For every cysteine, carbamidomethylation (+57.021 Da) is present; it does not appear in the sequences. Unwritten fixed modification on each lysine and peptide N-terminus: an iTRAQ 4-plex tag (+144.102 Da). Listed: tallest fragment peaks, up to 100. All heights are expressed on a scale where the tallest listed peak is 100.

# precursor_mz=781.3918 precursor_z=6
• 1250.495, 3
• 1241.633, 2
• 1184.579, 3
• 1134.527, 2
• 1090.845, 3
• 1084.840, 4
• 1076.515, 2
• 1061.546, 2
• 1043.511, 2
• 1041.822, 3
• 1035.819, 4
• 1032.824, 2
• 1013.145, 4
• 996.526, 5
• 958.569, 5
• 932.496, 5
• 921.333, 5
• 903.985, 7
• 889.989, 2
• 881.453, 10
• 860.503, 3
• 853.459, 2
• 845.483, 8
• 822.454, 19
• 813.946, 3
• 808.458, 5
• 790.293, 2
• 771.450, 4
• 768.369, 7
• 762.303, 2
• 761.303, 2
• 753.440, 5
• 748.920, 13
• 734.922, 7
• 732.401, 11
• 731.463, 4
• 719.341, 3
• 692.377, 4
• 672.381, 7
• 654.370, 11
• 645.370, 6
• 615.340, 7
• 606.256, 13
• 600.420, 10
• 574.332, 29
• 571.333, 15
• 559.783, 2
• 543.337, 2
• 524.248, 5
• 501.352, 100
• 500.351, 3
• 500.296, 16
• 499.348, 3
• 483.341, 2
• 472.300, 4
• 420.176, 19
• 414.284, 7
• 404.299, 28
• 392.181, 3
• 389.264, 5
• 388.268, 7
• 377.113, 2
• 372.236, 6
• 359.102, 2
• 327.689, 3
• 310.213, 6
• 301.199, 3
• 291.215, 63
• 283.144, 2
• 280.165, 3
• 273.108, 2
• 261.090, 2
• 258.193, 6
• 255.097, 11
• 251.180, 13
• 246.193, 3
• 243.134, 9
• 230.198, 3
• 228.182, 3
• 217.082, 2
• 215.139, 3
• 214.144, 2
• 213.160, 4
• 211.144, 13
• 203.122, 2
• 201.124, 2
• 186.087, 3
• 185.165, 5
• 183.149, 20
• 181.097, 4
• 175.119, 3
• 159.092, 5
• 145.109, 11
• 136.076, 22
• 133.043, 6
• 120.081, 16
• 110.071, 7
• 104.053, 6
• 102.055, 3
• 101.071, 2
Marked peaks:
ion	m/z
y_1	291.215
y_2	404.299
y_3	501.352
y_3^2	251.180
y_4	600.420
y_5	731.463
y_6	860.503
b_1	258.193
b_2	372.236
b_3	500.296
b_4	571.333
b_5	672.381
b_6	771.450
b_10^2	615.340
b_12^2	692.377
b_13^2	748.920
b_14^2	822.454
b_15^2	903.985
b_16^2	932.496
b_17^2	996.526
b_20^2	1184.579
b_27^3	1041.822
b_28^3	1090.845
b_29^3	1134.527
y_3-H2O	483.341
b_5-H2O	654.370
b_6-H2O	753.440
b_14-NH3^2	813.946
a_1	230.198
a_3	472.300
a_4	543.337
PI-CO internal	183.149
IV-CO internal	185.165
GQ internal	186.087
TV internal	201.124
PI internal	211.144
IV internal	213.160
EI-CO internal	215.139
SE internal	217.082
EI internal	243.134
EM internal	261.090
PIV internal	310.213
CSE-H2O internal	359.102
CSE internal	377.113
Imm-Q	101.071
Imm-E	102.055
Imm-M	104.053
Imm-H	110.071
Imm-F	120.081
Imm-C(cam)	133.043
Imm-Y	136.076
cleaved tag	145.109
Interpretation: LNQATVTSNRPGLFYGQCSEICGSNHSFMPIVLEMVPLK
Match confidence: 0.99
Modified residues: only the fixed ones
Elemental formula: C200[13C]6H328N54[15N]2O60S4
Theoretical neutral mass: 4682.3361 Da
Backbone bonds with an ion: 23 of 38
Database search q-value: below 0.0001
Precursor neutral mass: 4682.307 Da

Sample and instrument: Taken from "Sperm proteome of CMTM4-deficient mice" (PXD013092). Derived from Mus musculus. Sample details: material: sperm; itraq mix: Cmtm4 knockout and wild type. Proteins were subjected to digestion with trypsin. Measured on Q Exactive.